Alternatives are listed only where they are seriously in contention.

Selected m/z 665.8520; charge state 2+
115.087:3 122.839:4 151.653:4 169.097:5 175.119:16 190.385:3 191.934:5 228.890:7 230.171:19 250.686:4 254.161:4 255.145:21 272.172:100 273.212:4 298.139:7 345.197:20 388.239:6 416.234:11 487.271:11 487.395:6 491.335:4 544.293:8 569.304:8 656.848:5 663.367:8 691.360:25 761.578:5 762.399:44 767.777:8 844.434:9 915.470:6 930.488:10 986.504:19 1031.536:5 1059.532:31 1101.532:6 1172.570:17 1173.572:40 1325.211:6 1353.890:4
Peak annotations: 175.12 (y1+); 272.17 (y2+); 569.30 (y5+); 844.43 (y8+); 915.47 (y9+); 986.50 (y10+); 345.20 (b1+); 416.23 (b2+); 487.27 (b3+); 544.29 (b4+); 691.36 (b5+); 762.40 (b6+); 930.49 (b8+); 1059.53 (b9+); 254.16 (y2-H2O+); 255.15 (y2-NH3+); 388.24 (a2+); 663.37 (a5+); 1031.54 (a9+); 656.85 (prec-H2O++); 169.10 (internal AP); 298.14 (internal PAE); 230.17 (cleaved tag)
Interpretation: [TMT6plex]-DAAGFAPAEPR
Posterior probability: 99%
Runners-up: none close
PTMs: a TMT 6/10/11-plex tag on the N-terminus | Theoretical neutral mass: 1329.6880 Da | Mass error: +1.1 ppm | Backbone bonds with an ion: 9 of 10 | Precursor neutral mass: 1329.689 Da | Residues whose order the peaks leave open: P7-A8

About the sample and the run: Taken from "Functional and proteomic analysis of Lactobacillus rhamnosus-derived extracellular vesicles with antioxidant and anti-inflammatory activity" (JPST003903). Sampled organism(s): Lacticaseibacillus rhamnosus. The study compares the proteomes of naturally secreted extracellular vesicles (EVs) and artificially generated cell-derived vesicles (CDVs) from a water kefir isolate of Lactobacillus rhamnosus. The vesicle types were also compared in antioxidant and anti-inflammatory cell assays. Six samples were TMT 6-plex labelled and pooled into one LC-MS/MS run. Experimental condition: strain: BS-Pro-8 (KCTC 15876BP); material: bacterial vesicles (extracellular vesicles and cell-derived vesicles, pooled); method: TMT 6-plex, nano-LC C18, Orbitrap Exploris 480; tmt channels: extracellular vesicles and cell-derived vesicles. Enzymatic digestion was performed using trypsin. The fragmentation method was HCD.